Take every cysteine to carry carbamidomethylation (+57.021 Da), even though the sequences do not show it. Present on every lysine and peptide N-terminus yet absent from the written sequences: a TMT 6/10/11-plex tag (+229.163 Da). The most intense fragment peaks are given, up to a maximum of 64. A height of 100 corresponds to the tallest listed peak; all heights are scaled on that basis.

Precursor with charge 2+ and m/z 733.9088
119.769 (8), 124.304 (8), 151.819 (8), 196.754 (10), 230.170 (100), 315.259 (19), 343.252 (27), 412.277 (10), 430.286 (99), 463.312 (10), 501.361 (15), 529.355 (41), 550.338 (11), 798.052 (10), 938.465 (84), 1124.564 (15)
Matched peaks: 230.17 cleaved tag; 430.29 b2; 938.47 y6; 529.36 b3; 343.25 b1; 315.26 a1; 1124.56 y8; 501.36 a3; 550.34 y3; 463.31 y2; 412.28 b2-H2O
Putative peptide: LSVPCMSSK
Confidence: almost certain, 99%
Modified residues: only the fixed ones; Elemental formula: C57[13C]8H113N13[15N]2O18S2; Error: -0.5 ppm; Bond coverage: 5 of 8; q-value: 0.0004; Species: Homo sapiens

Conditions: The biological source of the sample is Homo sapiens. Experimental condition: material: lysate mix of HEK293, K-562, HepG2 cells and placenta; method: kinobeads pull-down, TMT labelled. Proteins were digested with trypsin.